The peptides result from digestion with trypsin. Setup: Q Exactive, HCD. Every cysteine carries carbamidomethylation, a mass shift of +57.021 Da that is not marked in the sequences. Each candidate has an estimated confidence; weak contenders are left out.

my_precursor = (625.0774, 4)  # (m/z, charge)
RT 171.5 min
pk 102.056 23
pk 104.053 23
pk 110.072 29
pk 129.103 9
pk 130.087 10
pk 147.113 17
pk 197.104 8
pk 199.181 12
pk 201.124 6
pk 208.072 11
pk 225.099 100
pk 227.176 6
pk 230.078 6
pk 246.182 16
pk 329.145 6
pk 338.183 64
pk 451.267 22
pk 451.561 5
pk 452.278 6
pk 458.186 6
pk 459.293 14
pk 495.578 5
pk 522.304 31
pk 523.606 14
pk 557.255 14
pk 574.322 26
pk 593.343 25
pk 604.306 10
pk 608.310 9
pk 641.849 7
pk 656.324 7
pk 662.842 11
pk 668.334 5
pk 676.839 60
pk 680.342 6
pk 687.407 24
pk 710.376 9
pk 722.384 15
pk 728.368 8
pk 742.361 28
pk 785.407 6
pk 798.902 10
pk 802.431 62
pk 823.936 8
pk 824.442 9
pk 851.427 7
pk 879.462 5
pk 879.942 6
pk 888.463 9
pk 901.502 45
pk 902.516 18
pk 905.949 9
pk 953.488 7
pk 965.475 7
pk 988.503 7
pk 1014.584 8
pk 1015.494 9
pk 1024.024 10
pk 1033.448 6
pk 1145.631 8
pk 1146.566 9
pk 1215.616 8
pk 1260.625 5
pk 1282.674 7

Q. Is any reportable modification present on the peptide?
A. No reportable modification.

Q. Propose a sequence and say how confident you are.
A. SHIIAAEENLHHMIVDLDNVVK (very high)

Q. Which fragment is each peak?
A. y1 (147.11); y2 (246.18); y4 (459.29); y5 (574.32); y6 (687.41); y7 (802.43); y8 (901.50); y9 (1014.58); y10 (1145.63); y11 (1282.67); y11(2+) (641.85); y12(2+) (710.38); y14(2+) (823.94); y15(2+) (888.46); y17(2+) (988.50); y18(2+) (1024.02); b2 (225.10); b3 (338.18); b4 (451.27); b5 (522.30); b6 (593.34); b7 (722.38); b8 (851.43); b9 (965.48); b11 (1215.62); b11(2+) (608.31); b12(2+) (676.84); b12(3+) (451.56); b13(2+) (742.36); b14(2+) (798.90); b16(2+) (905.95); b16(3+) (604.31); b18(3+) (680.34); y1-H2O (129.10); y1-NH3 (130.09); y7-NH3 (785.41); y15-H2O(2+) (879.46); y15-NH3(2+) (879.94); b17-H2O(2+) (953.49); a2 (197.10); internal II-CO (199.18); internal II (227.18); internal DN (230.08); internal DNV (329.15); internal DLDN (458.19); immonium E (102.06); immonium M (104.05); immonium H (110.07); y14(2+) isotope (824.44)

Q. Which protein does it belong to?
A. MICOS complex subunit MIC60 (IMMT, A0A8V0Z4N2, Gallus gallus), residues 309 to 330 (shared; other genes: 1).